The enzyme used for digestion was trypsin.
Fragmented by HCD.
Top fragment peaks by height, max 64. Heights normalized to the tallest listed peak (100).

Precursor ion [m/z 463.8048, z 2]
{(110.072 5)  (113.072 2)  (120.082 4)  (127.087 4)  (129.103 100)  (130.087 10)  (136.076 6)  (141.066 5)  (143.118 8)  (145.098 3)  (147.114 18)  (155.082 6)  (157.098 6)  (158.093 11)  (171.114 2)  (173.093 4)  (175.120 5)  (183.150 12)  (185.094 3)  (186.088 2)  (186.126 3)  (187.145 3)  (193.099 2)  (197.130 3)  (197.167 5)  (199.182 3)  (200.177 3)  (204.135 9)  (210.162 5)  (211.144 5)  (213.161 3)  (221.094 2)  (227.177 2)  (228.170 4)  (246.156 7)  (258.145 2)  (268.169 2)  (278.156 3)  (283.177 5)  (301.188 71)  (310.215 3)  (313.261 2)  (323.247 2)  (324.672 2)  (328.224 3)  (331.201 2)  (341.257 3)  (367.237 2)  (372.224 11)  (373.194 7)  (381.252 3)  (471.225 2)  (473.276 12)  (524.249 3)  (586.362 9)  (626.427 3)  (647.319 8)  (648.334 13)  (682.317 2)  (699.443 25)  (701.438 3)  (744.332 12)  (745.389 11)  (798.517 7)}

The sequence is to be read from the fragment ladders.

The 2+ precursor ion, m/z 463.8048, has neutral mass 925.595 Da.

y ions: C-terminus first, starting mass water plus a proton (19.018):
y1 147.114: +128.096 = K
y2 204.135: +57.021 = G
y3 301.188: +97.053 = P
y4 372.224: +71.036 = A
y5 473.276: +101.052 = T
y6 586.362: +113.086 = L/I
y7 699.443: +113.081 = L/I
y8 798.517: +99.074 = V
The last y ion falls 128.09 short of MH+, which corresponds to K

The b series is read from the N-terminus and starts from a proton (1.007):
b2 228.170: +227.163 = a gap that may be K + V (this step gives no order)
b3 341.257: +113.087 = L/I
b(n) 626.427: +285.170 = an unassigned stretch
Last b -> MH+ - H2O (whole peptide): 282.16 = an unassigned stretch

Record: peptide KVLITAPGK, matched; mass 925.596 Da, calculated. The steps do not tell L from I, so the letters chosen there are not shown by the ladders.

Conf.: confident
Interpreted peaks:
129.103: y1-H2O
130.087: y1-NH3
147.114: y1
186.126: y2-H2O
200.177: a2
204.135: y2
210.162: b2-H2O
211.144: b2-NH3
228.170: b2
283.177: y3-H2O
301.188: y3
310.215: internal LIT-H2O
313.261: a3
323.247: b3-H2O
328.224: internal LIT
341.257: b3
372.224: y4
473.276: y5
586.362: y6
626.427: b6
699.443: y7
798.517: y8